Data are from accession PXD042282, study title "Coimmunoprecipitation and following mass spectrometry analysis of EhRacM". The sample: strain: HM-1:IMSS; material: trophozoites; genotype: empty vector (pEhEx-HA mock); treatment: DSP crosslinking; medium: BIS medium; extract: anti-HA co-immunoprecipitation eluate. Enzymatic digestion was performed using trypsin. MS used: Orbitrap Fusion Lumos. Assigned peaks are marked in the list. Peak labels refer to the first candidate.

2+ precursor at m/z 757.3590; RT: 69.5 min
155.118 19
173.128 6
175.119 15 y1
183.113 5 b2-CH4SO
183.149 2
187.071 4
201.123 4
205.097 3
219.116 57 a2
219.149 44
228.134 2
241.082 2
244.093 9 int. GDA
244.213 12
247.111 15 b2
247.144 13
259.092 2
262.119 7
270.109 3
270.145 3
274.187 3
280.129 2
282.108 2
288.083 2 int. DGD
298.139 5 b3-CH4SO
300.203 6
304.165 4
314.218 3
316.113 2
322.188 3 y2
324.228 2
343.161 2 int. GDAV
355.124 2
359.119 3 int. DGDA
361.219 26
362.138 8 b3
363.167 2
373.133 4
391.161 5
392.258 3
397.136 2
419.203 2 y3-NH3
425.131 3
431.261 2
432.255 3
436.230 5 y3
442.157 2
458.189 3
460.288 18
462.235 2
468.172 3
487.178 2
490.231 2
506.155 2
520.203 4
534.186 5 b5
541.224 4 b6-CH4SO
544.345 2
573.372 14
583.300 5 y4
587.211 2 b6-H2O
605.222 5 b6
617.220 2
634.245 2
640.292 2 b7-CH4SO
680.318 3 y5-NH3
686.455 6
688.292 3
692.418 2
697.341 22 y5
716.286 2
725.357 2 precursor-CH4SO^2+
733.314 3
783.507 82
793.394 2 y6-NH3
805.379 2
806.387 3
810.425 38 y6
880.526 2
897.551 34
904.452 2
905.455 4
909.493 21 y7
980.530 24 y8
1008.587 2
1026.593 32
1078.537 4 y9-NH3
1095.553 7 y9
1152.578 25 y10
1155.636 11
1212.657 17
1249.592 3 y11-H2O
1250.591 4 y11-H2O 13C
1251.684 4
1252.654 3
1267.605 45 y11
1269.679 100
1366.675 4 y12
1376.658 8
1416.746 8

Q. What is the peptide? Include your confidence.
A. M[+15.9949]VDGDAVINFNFR
Assignment confidence: very high

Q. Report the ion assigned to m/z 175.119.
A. m/z 175.119 = y1; the last residue (R), charge 1+.

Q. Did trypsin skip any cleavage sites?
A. Zero missed sites.